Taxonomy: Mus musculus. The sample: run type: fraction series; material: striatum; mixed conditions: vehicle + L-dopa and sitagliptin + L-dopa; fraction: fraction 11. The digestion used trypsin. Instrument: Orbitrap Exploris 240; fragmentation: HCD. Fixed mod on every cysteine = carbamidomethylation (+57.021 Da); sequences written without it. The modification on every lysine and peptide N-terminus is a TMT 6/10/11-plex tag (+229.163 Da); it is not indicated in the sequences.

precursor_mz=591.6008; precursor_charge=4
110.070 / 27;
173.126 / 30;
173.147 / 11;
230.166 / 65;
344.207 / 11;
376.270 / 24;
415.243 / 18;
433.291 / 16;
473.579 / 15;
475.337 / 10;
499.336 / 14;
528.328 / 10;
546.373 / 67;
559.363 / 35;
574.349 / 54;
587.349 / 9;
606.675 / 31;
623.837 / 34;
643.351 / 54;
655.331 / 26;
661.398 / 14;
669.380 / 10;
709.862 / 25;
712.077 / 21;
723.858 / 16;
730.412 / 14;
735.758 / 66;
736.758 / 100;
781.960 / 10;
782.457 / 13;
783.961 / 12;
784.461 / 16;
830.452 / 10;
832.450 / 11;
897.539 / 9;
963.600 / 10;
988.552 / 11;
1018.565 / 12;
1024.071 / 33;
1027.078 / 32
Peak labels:
* 376.27 = y1
* 433.29 = y2
* 546.37 = y3
* 661.40 = y4
* 559.36 = y6(2+)
* 574.35 = y9(3+)
* 344.21 = b1
* 415.24 = b2
* 528.33 = b3
* 643.35 = b4
* 623.84 = b7(2+)
* 606.68 = b10(3+)
* 587.35 = p-17(4+)
* 230.17 = tag ion
Peptide: NAIN(deam)MKDVKDLGK
Chance of being right: 0.99
Modifications: deamidation on N4; Elemental formula: C93[13C]16H187N21[15N]4O29S; Theoretical neutral mass: 2362.4065 Da; Precursor error: -13.7 ppm; Backbone bonds with an ion: 9 of 12; Protein match: Synaptotagmin-1 (Syt1, P46096); Position in protein: 99-111; Observed mass: 2362.374 Da